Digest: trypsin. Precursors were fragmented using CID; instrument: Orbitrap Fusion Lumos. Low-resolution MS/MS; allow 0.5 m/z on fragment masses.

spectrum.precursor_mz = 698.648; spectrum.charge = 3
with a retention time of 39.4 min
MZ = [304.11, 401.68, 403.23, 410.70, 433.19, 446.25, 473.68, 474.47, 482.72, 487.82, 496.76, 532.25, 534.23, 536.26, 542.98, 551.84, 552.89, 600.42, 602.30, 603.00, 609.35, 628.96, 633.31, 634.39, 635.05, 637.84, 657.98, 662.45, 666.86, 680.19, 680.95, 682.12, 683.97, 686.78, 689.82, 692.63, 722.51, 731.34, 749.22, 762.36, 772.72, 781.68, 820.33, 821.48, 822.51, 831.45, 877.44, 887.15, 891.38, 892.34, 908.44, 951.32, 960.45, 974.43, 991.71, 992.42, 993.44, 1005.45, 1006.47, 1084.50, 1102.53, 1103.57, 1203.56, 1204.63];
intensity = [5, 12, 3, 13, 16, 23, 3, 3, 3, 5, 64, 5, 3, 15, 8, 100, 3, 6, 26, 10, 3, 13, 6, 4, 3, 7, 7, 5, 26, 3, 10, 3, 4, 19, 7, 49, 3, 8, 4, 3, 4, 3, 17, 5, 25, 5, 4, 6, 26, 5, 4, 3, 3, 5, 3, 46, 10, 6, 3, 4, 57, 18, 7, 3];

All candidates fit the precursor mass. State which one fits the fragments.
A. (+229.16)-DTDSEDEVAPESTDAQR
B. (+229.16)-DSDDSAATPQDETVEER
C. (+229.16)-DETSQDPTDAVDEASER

B, which is (+229.16)-DSDDSAATPQDETVEER. How many b and y ions match? 5 for A, 18 for B and 6 for C.

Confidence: very strong
Ion assignments:
304.11,y2+
433.19,y3+
532.25,y4+
633.31,y5+
762.36,y6+
877.44,y7+
1005.45,y8+
1102.53,y9+
551.84,y9++
1203.56,y10+
602.30,y10++
637.84,y11++
749.22,b5+
820.33,b6+
410.70,b6++
891.38,b7+
446.25,b7++
992.42,b8+
496.76,b8++
609.35,b10++
666.86,b11++
831.45,b14++
960.45,b16++
1084.50,y9-H2O+
628.96,y11-H2O++
974.43,b8-H2O+
536.26,b9-H2O++
822.51,b14-H2O++
692.63,p-H2O+++
821.48,b6+ isotope
892.34,b7+ isotope
993.44,b8+ isotope
1006.47,y8+ isotope
1103.57,y9+ isotope
1204.63,y10+ isotope